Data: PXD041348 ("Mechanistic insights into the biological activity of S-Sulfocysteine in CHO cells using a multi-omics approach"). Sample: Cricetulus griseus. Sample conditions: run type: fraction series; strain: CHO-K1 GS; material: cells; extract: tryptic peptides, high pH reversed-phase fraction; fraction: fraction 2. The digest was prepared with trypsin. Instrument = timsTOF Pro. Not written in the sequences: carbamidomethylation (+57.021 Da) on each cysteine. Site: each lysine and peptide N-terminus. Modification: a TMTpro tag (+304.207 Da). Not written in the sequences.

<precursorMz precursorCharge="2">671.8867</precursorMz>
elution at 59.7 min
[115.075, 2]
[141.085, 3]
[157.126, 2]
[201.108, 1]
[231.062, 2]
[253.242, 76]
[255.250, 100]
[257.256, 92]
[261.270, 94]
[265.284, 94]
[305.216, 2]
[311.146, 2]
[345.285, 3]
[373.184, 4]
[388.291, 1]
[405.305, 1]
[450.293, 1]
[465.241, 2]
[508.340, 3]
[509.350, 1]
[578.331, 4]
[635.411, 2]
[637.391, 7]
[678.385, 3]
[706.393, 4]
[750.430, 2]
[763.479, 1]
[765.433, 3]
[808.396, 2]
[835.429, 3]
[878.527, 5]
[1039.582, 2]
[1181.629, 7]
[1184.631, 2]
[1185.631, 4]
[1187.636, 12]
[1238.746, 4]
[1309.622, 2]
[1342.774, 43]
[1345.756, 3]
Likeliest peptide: CLAEGGK
Confidence: fair
Could also be: CLAGEGK (speculative)
The peaks leave doubt about the order of one residue pair.
Assigned peaks under the best match: 305.216 intact tag, 465.241 b1, 508.340 y2, 578.331 b2, 765.433 y5, 835.429 b5, 878.527 y6